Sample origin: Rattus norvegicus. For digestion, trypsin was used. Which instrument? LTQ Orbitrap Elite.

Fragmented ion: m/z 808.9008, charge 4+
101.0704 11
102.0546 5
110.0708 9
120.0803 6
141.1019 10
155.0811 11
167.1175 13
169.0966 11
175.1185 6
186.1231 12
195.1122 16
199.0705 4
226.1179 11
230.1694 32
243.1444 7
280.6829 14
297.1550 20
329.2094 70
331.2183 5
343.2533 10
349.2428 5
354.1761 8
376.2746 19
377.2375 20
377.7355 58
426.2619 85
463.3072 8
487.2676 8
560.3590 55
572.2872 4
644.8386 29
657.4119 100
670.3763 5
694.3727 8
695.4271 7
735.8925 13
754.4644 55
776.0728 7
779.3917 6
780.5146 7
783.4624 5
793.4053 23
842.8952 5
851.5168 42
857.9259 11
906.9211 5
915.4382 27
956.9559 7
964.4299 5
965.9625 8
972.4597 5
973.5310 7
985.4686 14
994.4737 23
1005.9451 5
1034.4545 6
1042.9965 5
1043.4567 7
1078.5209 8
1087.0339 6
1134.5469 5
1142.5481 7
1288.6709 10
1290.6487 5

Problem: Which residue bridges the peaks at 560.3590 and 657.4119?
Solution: The spacing comes out at 97.0529. That corresponds to proline (P), residue mass 97.0528.

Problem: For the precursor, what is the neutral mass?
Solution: Taking the proton mass 1.00728 off the m/z and then multiplying by 4 gives 3231.574 Da.

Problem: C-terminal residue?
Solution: It is lysine (K).

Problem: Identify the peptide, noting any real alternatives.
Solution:
  [TMT6plex]-FPVREDLSDVT[Phospho]DEDTGPAQPPPPSK[TMT6plex]: 99%

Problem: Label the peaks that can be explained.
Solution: imm. Q = 101.0704; imm. E = 102.0546; imm. F = 120.0803; internal PA-CO = 141.1019; internal GP = 155.0811; internal PP-CO = 167.1175; internal PA = 169.0966; internal PP = 195.1122; internal QP = 226.1179; tag ion = 230.1694; y3++ = 280.6829; internal PAQ = 297.1550; y4++ = 329.2094; a1 = 349.2428; internal GPAQ = 354.1761; y1 = 376.2746; b1 = 377.2375; y5++ = 377.7355; y6++ = 426.2619; y2 = 463.3072; b6++ = 487.2676; y3 = 560.3590; b9++ = 644.8386; y4 = 657.4119; b10++ = 694.3727; b11-H3PO4++ = 735.8925; y5 = 754.4644; b12-H3PO4++ = 793.4053; y6 = 851.5168; b13-H3PO4++ = 857.9259; b13++ = 906.9211; b14-H3PO4++ = 915.4382; b14++ = 964.4299; b15-H3PO4++ = 965.9625; b6 = 973.5310; b16-H3PO4++ = 994.4737; b15-H2O++ = 1005.9451; b16-H2O++ = 1034.4545; b17-H3PO4++ = 1042.9965; b16++ = 1043.4567; b18-H3PO4++ = 1078.5209; b19-H3PO4++ = 1142.5481; b9 = 1288.6709

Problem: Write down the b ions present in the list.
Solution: b1, b6, b9, b10, b13, b14 and b16.